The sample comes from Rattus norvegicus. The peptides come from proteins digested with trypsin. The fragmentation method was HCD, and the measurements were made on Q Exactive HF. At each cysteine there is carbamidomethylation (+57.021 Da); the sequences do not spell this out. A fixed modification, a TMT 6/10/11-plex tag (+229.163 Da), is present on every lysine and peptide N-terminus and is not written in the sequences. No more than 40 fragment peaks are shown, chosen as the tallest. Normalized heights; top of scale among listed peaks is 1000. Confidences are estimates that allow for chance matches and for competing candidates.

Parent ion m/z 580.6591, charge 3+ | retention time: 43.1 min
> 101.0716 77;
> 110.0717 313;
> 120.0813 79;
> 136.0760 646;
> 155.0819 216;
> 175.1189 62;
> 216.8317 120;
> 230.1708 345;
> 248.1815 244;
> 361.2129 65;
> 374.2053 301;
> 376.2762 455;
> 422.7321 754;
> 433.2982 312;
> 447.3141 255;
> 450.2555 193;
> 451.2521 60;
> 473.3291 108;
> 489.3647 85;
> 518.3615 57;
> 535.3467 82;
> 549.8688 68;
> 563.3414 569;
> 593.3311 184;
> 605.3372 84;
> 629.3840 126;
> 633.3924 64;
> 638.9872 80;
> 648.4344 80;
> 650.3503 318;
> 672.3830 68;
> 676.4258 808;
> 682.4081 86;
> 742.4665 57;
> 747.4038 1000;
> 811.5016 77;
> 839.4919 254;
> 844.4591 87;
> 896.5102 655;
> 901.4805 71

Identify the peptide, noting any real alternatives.
GYLLYGPPGCGK
P(correct): 0.99

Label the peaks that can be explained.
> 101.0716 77 [?];
> 110.0717 313 [?];
> 120.0813 79 [?];
> 136.0760 646 [imm. Y];
> 155.0819 216 [internal GP];
> 175.1189 62 [?];
> 216.8317 120 [?];
> 230.1708 345 [intact tag];
> 248.1815 244 [?];
> 361.2129 65 [?];
> 374.2053 301 [y5(2+)];
> 376.2762 455 [y1];
> 422.7321 754 [y6(2+)];
> 433.2982 312 [y2];
> 447.3141 255 [?];
> 450.2555 193 [b2];
> 451.2521 60 [?];
> 473.3291 108 [?];
> 489.3647 85 [?];
> 518.3615 57 [?];
> 535.3467 82 [a3];
> 549.8688 68 [?];
> 563.3414 569 [b3];
> 593.3311 184 [y3];
> 605.3372 84 [?];
> 629.3840 126 [?];
> 633.3924 64 [?];
> 638.9872 80 [?];
> 648.4344 80 [a4];
> 650.3503 318 [y4];
> 672.3830 68 [?];
> 676.4258 808 [b4];
> 682.4081 86 [?];
> 742.4665 57 [?];
> 747.4038 1000 [y5];
> 811.5016 77 [?];
> 839.4919 254 [b5];
> 844.4591 87 [y6];
> 896.5102 655 [b6];
> 901.4805 71 [y7]

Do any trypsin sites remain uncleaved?
No.